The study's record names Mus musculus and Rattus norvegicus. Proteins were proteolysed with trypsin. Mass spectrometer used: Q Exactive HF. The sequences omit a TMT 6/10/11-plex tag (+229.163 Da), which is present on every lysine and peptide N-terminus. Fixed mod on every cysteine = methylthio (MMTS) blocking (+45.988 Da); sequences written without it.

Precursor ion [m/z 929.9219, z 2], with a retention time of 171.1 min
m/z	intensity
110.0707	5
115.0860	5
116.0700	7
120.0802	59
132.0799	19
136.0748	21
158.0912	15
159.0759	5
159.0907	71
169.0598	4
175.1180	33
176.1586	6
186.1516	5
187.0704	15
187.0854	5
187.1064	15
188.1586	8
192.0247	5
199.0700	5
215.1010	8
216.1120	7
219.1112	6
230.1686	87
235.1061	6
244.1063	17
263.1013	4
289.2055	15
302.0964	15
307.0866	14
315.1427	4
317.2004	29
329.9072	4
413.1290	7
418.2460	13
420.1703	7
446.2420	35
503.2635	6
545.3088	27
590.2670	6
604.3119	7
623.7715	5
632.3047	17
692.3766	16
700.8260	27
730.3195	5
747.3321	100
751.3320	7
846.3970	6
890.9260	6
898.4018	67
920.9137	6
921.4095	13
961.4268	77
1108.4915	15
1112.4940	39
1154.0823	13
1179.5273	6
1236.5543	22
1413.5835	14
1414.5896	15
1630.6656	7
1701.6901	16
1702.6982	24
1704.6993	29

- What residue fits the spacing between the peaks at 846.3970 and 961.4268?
  The distance between the peaks is 115.0298, which fits the residue mass of aspartate (D), 115.0269.

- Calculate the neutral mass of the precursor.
  1857.829 Da = 2 × (m/z − 1.00728).

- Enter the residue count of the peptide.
  14 amino acid residues.

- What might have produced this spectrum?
  1. SEGEDVDFAGWLCR | 0.90

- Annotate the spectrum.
  175.1180 y(1)
751.3320 y(6)
898.4018 y(7)
1112.4940 y(9)
1413.5835 y(12)
317.2004 b(1)
446.2420 b(2)
503.2635 b(3)
632.3047 b(4)
747.3321 b(5)
846.3970 b(6)
961.4268 b(7)
1108.4915 b(8)
1179.5273 b(9)
1236.5543 b(10)
158.0912 y(1)-17
307.0866 y(2)-17
420.1703 y(3)-17
289.2055 a(1)
418.2460 a(2)
604.3119 a(4)
920.9137 precursor-18^2
159.0759 internal EG-28
169.0598 internal EG-18
187.0704 internal EG
187.1064 internal DV-28
215.1010 internal DV
216.1120 internal GW-28
219.1112 internal FA
235.1061 internal DF-28
244.1063 internal GW
263.1013 internal DF
302.0964 internal GED
315.1427 internal AGW
120.0802 Imm-F
159.0907 Imm-W
230.1686 tag ion
1414.5896 y(12) M+1

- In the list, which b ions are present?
  b1, b2, b3, b4, b5, b6, b7, b8, b9 and b10.

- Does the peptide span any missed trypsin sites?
  Zero missed sites.

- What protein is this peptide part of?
  Dual specificity mitogen-activated protein kinase kinase 2 (Map2k2, P36506, Rattus norvegicus), residues 372 to 385.

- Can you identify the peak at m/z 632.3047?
  The ion b(4) accounts for m/z 632.3047: the first 4 residues (SEGE), charge 1+.